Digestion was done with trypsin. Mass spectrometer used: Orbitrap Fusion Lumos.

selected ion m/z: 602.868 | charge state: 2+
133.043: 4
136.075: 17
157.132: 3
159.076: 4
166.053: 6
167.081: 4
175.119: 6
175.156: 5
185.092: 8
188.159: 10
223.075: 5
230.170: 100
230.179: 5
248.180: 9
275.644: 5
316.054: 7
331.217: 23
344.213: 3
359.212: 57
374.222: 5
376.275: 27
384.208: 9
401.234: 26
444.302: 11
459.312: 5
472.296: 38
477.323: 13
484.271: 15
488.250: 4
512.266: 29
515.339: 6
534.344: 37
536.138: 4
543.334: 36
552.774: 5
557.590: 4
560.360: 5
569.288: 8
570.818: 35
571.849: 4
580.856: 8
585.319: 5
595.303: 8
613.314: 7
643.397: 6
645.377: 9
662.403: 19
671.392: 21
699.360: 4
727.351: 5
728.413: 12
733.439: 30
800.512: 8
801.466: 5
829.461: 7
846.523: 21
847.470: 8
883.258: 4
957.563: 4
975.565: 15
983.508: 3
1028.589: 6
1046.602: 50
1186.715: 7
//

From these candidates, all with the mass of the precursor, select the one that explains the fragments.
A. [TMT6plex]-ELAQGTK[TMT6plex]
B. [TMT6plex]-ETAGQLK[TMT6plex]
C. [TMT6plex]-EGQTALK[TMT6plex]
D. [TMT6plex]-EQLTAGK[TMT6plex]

Candidate A. In terms of matched b and y ions, the counts are 12 for A, 4 for B, 4 for C and 4 for D.

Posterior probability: 99%
Annotation: [(159.076, "int(GT)"), (230.170, "tag ion"), (331.217, "a1"), (359.212, "b1"), (376.275, "y1"), (444.302, "a2"), (459.312, "y2-H2O"), (472.296, "b2"), (477.323, "y2"), (515.339, "a3"), (534.344, "y3"), (543.334, "b3"), (643.397, "a4"), (645.377, "y4-NH3"), (662.403, "y4"), (671.392, "b4"), (728.413, "b5"), (733.439, "y5"), (801.466, "a6"), (829.461, "b6"), (846.523, "y6")]